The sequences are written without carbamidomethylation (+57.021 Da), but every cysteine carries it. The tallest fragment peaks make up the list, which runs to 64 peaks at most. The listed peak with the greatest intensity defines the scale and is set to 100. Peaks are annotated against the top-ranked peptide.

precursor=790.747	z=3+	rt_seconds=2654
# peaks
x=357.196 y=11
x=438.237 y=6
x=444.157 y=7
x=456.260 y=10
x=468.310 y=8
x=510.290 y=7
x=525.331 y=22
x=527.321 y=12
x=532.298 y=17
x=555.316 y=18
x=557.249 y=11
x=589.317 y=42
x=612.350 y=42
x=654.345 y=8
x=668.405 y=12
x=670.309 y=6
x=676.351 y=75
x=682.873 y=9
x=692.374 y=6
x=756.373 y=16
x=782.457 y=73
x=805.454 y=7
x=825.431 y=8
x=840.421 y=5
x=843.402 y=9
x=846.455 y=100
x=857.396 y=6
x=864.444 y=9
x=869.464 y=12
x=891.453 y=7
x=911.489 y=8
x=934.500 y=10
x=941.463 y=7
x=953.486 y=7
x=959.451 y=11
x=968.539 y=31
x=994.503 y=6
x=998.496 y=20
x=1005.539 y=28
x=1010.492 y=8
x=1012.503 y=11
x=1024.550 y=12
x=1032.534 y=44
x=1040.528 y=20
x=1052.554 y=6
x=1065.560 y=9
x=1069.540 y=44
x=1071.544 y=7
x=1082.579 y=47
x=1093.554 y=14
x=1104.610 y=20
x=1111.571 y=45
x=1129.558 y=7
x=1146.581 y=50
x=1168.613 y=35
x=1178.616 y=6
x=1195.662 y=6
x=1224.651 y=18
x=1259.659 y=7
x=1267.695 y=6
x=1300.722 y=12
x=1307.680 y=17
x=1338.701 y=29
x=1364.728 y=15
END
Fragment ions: internal WGL (357.196), a6 (527.321), y4 (532.298), b6 (555.316), y5 (589.317), y6-CH4SO (612.350), b7 (668.405), y6 (676.351), b9 (782.457), y16-NH3++ (843.402), y8 (846.455), b10 (911.489), y9-CH4SO (968.539), y9 (1032.534), b11 (1040.528), y10-CH4SO (1082.579), b12-H2O (1093.554), b12 (1111.571), y10-NH3 (1129.558), y10 (1146.581), y11-CH4SO (1195.662), b13 (1224.651), y11 (1259.659), b14 (1338.701)
First choice: VEGVGIIGGEEAINWGLSGPM[+15.9949]LR - confident, 99%
Theoretical neutral mass: 2369.2049 Da; Share of listed intensity explained: 61%; Bond coverage: 12 of 22; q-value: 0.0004; Source protein: NAD(P)H-quinone oxidoreductase subunit H, chloroplastic (ndhH, P56753); Location: 203-225; Measured neutral mass: 2369.219 Da; Residues whose order the peaks leave open: V1-I6, G16-L17, P20-R23
Probably co-isolated: TNPVVAEIFSLM[+15.9949]SR/2 at m/z 790.41, with y6 (756.373), y7 (869.464), y9 (1069.540), y10 (1168.613), y12 (1364.728)

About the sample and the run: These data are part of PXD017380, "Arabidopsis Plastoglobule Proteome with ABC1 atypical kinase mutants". Species sampled: Arabidopsis thaliana. Recorded for this sample: strain: Col-0; time: 2.5 weeks growth; medium: soil, 16 hour photoperiod. Protein cleavage by trypsin. Instrument: Q Exactive.